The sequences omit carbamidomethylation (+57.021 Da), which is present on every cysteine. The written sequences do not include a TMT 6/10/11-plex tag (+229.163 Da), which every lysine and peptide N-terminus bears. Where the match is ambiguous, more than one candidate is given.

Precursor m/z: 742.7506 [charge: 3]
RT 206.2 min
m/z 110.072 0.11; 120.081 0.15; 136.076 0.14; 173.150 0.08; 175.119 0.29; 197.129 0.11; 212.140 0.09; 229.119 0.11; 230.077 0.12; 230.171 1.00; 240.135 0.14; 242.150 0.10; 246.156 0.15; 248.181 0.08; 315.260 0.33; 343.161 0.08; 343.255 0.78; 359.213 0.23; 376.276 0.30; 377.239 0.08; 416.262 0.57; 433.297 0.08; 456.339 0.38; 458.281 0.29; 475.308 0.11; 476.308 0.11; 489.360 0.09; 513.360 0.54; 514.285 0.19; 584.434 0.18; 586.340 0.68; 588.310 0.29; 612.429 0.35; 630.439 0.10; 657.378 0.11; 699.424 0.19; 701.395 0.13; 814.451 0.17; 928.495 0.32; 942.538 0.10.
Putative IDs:
  EVQIDNVGTVLQIGDGIAR: 99%
Modified residues: only the fixed ones; Formula: C93[13C]4H165N26[15N]O32; Matched intensity: 50%; Backbone bonds with an ion: 12 of 18; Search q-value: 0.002; From protein: ATP synthase subunit alpha, chloroplastic (atpA, Q4G397); Organism: Emiliania huxleyi; Precursor neutral mass: 2225.230 Da; Termini: one end was not made by the enzyme
Assignments:
175.119	y1
230.077	int. GDG
230.171	cleaved tag
242.150	int. GIA
246.156	y2
343.161	int. IDN
359.213	b1
416.262	y4
458.281	b2
586.340	b3
588.310	y6
699.424	b4
701.395	y7
814.451	b5
928.495	b6
942.538	y9

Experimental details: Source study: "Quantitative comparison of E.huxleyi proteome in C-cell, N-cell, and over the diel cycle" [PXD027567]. The sample originates from Emiliania huxleyi. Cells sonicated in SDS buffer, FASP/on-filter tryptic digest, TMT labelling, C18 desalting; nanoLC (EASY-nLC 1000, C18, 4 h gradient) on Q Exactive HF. Peptides were produced with trypsin as the protease. Spectra from Q Exactive HF, fragmentation method HCD.